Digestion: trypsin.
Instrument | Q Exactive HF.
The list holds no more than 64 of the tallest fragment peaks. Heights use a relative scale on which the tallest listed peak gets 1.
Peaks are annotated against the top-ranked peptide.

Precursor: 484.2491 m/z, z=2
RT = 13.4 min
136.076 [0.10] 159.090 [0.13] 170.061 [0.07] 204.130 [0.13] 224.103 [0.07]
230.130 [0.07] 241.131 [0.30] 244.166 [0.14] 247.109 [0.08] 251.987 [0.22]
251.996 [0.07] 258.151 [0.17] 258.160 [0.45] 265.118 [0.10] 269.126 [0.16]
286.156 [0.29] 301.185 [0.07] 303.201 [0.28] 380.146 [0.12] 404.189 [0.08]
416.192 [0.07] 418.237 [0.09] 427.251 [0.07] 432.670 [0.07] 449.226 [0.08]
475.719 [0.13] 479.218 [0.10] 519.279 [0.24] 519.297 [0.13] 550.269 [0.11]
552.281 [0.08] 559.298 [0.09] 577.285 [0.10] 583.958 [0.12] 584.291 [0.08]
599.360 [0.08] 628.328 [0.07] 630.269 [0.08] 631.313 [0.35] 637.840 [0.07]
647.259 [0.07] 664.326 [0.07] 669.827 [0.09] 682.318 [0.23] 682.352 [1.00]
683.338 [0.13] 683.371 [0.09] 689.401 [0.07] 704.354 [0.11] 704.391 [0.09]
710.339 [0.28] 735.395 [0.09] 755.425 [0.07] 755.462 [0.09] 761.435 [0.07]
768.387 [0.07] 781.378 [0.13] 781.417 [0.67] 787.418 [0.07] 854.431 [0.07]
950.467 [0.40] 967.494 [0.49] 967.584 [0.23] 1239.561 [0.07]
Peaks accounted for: 303.20 [y3], 418.24 [y4], 519.28 [y5], 682.35 [y6], 781.42 [y7], 286.16 [b2], 449.23 [b3], 550.27 [b4], 664.33 [y6-H2O], 258.16 [a2], 967.49 [prec], 380.15 [int. YTD], 479.22 [int. VYTD], 136.08 [Imm-Y], 159.09 [Imm-W]
Top hit: WVYTDVGK
Chance of being right: 99%
PTMs: none
Chemical formula: C46H66N10O13
Calculated monoisotopic mass: 966.4811 Da
Error: +2.6 ppm
Intensity explained: 42%
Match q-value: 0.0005
Measured neutral mass: 966.484 Da
Residues whose order the peaks leave open: V6-K8